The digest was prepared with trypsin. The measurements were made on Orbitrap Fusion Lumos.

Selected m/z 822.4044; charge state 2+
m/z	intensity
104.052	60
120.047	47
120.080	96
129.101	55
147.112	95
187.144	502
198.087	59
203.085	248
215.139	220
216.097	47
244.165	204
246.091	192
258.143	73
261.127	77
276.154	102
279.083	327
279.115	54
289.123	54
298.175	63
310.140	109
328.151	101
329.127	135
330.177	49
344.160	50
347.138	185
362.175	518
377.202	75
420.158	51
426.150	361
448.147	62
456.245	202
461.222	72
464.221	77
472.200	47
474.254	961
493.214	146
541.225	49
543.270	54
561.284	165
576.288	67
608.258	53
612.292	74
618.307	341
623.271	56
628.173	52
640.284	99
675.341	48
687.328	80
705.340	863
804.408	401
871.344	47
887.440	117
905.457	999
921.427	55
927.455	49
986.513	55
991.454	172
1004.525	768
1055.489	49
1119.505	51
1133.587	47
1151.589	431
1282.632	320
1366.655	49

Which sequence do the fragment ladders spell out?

With m/z 822.4044 and charge 2+, the precursor has a neutral mass of 1642.794 Da.

y ladder (C-terminus first), start = water + proton (19.018):
y1 147.112: +128.094 = K
y2 276.154: +129.042 = E
y3 377.202: +101.048 = T
y4 474.254: +97.052 = P
y5 561.284: +87.030 = S
y6 618.307: +57.023 = G
y7 705.340: +87.033 = S
y8 804.408: +99.068 = V
y9 905.457: +101.049 = T
y10 1004.525: +99.068 = V
y11 1151.589: +147.064 = F
y12 1282.632: +131.043 = M
Between the last y ion and the whole peptide (MH+): 361.17 = residues left unassigned

b ions read from the N-terminal end; the starting point is a proton (1.007):
b2 215.139: +214.132 = possibly L/I + T
b3 362.175: +147.036 = M(+15.99)
b4 493.214: +131.039 = M
b5 640.284: +147.070 = F

These singly charged ions give only part of the sequence: (214.132 Da)M(+15.99)MFVTVSGSPTEK.

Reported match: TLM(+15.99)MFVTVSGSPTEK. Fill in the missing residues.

214.132: TL, 214.132 by calculation
The whole peptide comes to 1642.795 Da, against 1642.794 measured.

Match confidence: high
Marked peaks: imm. M 104.052, imm. F 120.080, y1-H2O 129.101, y1 147.112, a2 187.144, b2 215.139, y2-H2O 258.143, internal LM(+15.99) 261.127, y2 276.154, internal M(+15.99)M 279.083, internal MF 279.115, b3-CH4SO 298.175, internal PTE-H2O 310.140, internal PTE 328.151, b3-H2O 344.160, b3 362.175, y3 377.202, internal M(+15.99)MF 426.150, y4-H2O 456.245, y4 474.254, b4 493.214, y5-H2O 543.270, y5 561.284, b5-CH4SO 576.288, y6 618.307, b5 640.284, y7-H2O 687.328, y7 705.340, y8 804.408, y9-H2O 887.440, y9 905.457, y10-H2O 986.513, y10 1004.525, y11-H2O 1133.587, y11 1151.589, y12 1282.632